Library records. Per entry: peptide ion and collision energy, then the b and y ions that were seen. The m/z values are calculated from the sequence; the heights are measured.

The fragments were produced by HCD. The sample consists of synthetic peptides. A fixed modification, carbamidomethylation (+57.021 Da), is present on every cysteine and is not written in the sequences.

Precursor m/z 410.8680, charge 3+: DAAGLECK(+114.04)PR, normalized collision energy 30
```
272.172,100.0% y2
674.340,98.0% y4
803.383,83.0% y5
187.071,62.0% b2
514.310,32.0% y3
175.119,26.0% y1
558.285,25.0% y9++
458.737,15.0% y6++
487.248,11.0% y7++
402.195,10.0% y5++
337.674,9.0% y4++
522.766,9.0% y8++
315.130,8.0% b4
258.108,7.0% b3
428.214,7.0% b5
916.467,5.0% y6
973.488,5.0% y7
136.589,3.0% y2++
```

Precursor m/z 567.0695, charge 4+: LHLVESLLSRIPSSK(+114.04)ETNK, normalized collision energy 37
```
251.150,100.0% b2
147.113,66.0% y1
737.405,62.0% y12++
364.234,56.0% b3
680.863,55.0% y11++
261.156,53.0% y2
679.377,43.0% b6
463.303,27.0% b4
362.203,23.0% y3
592.345,23.0% b5
491.246,19.0% y4
574.843,18.0% b10++
837.463,16.0% y14++
340.192,13.0% b6++
733.384,12.0% y5
793.947,12.0% y13++
1004.501,10.0% y8
672.376,9.0% y17+++
131.081,5.0% y2++
```

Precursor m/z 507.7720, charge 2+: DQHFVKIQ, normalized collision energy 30
```
386.229,100.0% y6++
147.076,45.0% y1
381.152,36.0% b3
634.392,35.0% y5
487.324,22.0% y4
388.255,21.0% y3
627.289,20.0% b5
771.451,20.0% y6
260.160,19.0% y2
528.220,18.0% b4
244.093,13.0% b2
868.468,10.0% b7
450.259,9.0% y7++
755.383,9.0% b6
434.737,5.0% b7++
378.195,2.0% b6++
```

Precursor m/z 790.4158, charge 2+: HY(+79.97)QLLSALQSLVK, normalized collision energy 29
```
381.096,100.0% b2
845.509,93.0% y8
735.323,82.0% b5
1199.736,74.0% y11
1442.766,67.0% y12
958.593,64.0% y9
622.238,55.0% b4
611.287,52.0% b10++
1006.476,46.0% b8
503.742,38.0% b8++
246.181,37.0% y2
446.297,37.0% y4
147.113,34.0% y1
893.392,34.0% b7
1071.677,34.0% y10
1134.534,33.0% b9
574.356,29.0% y5
509.154,27.0% b3
1433.719,26.0% b12
687.440,25.0% y6
758.477,24.0% y7
822.355,16.0% b6
1221.566,16.0% b10
359.265,14.0% y3
1334.650,11.0% b11
447.199,6.0% b7++
567.771,6.0% b9++
717.363,6.0% b12++
```

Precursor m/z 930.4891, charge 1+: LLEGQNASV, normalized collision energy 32
```
227.175,100.0% b2
726.378,70.0% b7
541.298,47.0% b5
356.218,43.0% b3
655.341,35.0% b6
575.278,29.0% y6
205.118,18.0% y2
413.239,15.0% b4
813.410,15.0% b8
704.321,13.0% y7
390.198,12.0% y4
```

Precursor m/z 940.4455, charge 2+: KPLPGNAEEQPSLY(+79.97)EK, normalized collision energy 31
```
816.354,100.0% y6
339.239,78.0% b3
1064.537,77.0% b10
771.330,66.0% y13++
1541.652,60.0% y13
519.185,46.0% y3
827.872,34.0% y14++
936.479,24.0% b9
226.155,22.0% b2
876.398,21.0% y15++
1361.706,18.0% b13
632.269,15.0% y4
807.436,13.0% b8
276.155,11.0% y2
719.301,11.0% y5
1248.622,11.0% b12
147.113,10.0% y1
1273.535,9.0% y10
607.356,8.0% b6
678.393,8.0% b7
1073.455,7.0% y8
1202.498,7.0% y9
867.393,6.0% b15++
1654.736,6.0% y14
493.313,3.0% b5
532.772,3.0% b10++
802.871,3.0% b14++
1604.736,3.0% b14
944.412,2.0% y7
1161.590,2.0% b11
```

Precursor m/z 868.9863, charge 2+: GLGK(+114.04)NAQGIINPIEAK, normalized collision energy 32
```
557.329,100.0% y5
954.562,66.0% y9
671.372,56.0% y6
1267.700,42.0% y12
784.456,40.0% y7
1153.658,34.0% y11
218.150,29.0% y2
1082.620,29.0% y10
347.193,26.0% y3
470.272,25.0% b4
655.352,15.0% b6
1066.600,15.0% b10
783.411,13.0% b7
953.516,13.0% b9
897.540,12.0% y8
147.113,11.0% y1
1180.643,11.0% b11
584.315,10.0% b5
228.134,8.0% b3
755.423,7.0% y13++
171.113,6.0% b2
460.277,6.0% y4
840.432,5.0% b8
783.934,4.0% y14++
639.352,2.0% b12++
1390.780,2.0% b13
```

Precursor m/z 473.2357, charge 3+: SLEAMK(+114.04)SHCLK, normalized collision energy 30
```
609.292,100.0% y9++
544.771,72.0% y8++
644.318,61.0% y5
509.252,53.0% y7++
201.123,48.0% b2
420.228,26.0% y3
443.732,26.0% y6++
886.456,26.0% y6
557.286,22.0% y4
147.113,20.0% y1
1017.497,11.0% y7
260.197,10.0% y2
665.834,8.0% y10++
330.166,7.0% b3
1088.534,3.0% y8
322.663,2.0% y5++
401.203,2.0% b4
```